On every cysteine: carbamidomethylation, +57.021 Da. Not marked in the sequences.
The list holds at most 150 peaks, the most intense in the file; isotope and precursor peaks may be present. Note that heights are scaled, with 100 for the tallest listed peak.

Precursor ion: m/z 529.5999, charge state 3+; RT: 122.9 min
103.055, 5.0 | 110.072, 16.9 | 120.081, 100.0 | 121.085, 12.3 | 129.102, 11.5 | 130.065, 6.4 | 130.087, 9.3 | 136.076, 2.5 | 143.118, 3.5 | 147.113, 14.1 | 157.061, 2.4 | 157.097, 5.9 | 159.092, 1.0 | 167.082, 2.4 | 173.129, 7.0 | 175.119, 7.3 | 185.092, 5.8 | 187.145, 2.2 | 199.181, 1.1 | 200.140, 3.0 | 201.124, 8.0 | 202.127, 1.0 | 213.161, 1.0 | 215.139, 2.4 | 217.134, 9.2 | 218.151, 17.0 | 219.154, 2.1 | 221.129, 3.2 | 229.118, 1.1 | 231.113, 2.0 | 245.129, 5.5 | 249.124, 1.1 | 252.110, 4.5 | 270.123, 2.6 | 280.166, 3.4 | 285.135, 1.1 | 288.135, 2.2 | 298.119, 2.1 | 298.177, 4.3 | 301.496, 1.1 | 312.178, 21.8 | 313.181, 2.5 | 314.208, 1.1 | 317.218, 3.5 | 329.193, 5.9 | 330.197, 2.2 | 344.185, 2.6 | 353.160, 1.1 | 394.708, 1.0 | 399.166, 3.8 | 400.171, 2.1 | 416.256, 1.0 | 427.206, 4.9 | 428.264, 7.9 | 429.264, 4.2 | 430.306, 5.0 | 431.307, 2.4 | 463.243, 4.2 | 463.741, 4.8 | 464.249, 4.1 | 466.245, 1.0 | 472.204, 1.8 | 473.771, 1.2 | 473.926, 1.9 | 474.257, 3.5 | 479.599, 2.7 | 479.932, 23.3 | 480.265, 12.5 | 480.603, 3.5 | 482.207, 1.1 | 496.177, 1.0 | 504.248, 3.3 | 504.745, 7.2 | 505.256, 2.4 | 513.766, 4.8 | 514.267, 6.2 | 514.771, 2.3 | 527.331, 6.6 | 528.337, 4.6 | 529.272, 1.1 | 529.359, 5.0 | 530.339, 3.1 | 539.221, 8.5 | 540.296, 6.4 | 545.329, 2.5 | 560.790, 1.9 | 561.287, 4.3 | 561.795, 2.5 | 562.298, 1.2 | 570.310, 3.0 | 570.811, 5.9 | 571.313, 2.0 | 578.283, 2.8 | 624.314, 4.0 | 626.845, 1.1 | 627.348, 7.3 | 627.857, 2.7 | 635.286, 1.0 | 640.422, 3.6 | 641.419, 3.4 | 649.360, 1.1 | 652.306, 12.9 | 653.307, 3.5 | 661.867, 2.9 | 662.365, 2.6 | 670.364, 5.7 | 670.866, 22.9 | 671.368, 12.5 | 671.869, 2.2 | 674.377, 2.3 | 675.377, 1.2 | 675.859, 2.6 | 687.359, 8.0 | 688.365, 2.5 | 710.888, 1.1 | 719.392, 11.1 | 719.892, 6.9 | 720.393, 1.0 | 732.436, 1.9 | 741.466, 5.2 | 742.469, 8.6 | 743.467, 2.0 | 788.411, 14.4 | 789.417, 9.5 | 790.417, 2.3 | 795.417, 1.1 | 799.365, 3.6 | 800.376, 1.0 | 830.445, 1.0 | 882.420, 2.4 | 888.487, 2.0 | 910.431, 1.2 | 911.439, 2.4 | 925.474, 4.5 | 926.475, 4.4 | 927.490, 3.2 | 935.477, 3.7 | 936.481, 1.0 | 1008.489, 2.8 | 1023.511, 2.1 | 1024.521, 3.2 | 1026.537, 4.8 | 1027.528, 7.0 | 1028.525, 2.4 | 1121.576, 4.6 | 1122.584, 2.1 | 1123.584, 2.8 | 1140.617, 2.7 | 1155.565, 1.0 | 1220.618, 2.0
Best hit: HNTEGIFTFIDHR, 90%
Modified residues: none | Elemental formula: C71H103N21O21 | Calculated monoisotopic mass: 1585.7637 Da | Precursor mass error: +8.9 ppm | Intensity explained: 34% | Residues the ladder does not order: H1-N2
What each peak is:
110.072 → immonium H
120.081 → immonium F
121.085 → immonium F 13C
175.119 → y1
252.110 → b2
312.178 → y2
313.181 → y2 13C
344.185 → y5++
353.160 → b3
394.708 → y6++
427.206 → y3
482.207 → b4
539.221 → b5
540.296 → y4
624.314 → a6
635.286 → b6-NH3
652.306 → b6
653.307 → b6 13C
687.359 → y5
688.365 → y5 13C
788.411 → y6
789.417 → y6 13C
790.417 → y6 13C2
799.365 → b7
800.376 → b7 13C
882.420 → b8-H2O
935.477 → y7
936.481 → y7 13C

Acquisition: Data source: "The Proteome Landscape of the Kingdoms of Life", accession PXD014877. Recorded for this sample: organism: Gallus gallus; fraction: high-pH fraction 7. Digested with trypsin. Peptides were fragmented with HCD and the spectra were recorded on Q Exactive.